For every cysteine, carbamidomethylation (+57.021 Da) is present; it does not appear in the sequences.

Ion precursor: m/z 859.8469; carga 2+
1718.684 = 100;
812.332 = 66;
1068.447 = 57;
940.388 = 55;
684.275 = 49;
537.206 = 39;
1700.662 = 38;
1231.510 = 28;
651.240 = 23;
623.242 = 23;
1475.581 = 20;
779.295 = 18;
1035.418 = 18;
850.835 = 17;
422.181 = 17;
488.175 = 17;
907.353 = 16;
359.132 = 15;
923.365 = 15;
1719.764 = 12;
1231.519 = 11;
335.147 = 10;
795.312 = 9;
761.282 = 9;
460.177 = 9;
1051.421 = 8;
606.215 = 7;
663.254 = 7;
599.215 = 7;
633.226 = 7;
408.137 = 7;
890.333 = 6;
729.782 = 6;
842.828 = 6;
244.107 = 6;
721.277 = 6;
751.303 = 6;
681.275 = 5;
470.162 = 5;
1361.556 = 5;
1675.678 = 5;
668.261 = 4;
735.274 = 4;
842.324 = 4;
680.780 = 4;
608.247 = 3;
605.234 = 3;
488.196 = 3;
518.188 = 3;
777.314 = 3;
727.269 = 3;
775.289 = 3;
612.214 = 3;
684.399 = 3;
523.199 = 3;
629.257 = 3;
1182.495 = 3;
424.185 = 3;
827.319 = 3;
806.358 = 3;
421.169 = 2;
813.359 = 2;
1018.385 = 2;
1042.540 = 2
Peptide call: GWDEYQQQFDSCR - 99%
Elemental formula: C73H99N21O26S; Theoretical neutral mass: 1717.6791 Da; Precursor mass error: +0.1 ppm; Intensity explained: 77%; Bond coverage: 10 of 12; Neutral mass: 1717.679 Da
Marked peaks: b2 (244.11), y2 (335.15), b3 (359.13), int. DEY (408.14), int. EYQ (421.17), y3 (422.18), b4-H2O (470.16), b4 (488.18), y4 (537.21), a5 (623.24), b5-H2O (633.23), b5 (651.24), y10²⁺ (680.78), y5 (684.28), y11-NH3²⁺ (729.78), a6 (751.30), b6-H2O (761.28), b6 (779.30), y6-NH3 (795.31), y6 (812.33), p-H2O²⁺ (850.84), b7-NH3 (890.33), b7 (907.35), y7-NH3 (923.37), y7 (940.39), b8-NH3 (1018.39), b8 (1035.42), y8-NH3 (1051.42), y8 (1068.45), y9 (1231.52), y11 (1475.58), p (1718.68)

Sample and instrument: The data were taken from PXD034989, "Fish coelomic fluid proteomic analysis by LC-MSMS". Digestion: trypsin. Instrument | timsTOF Pro.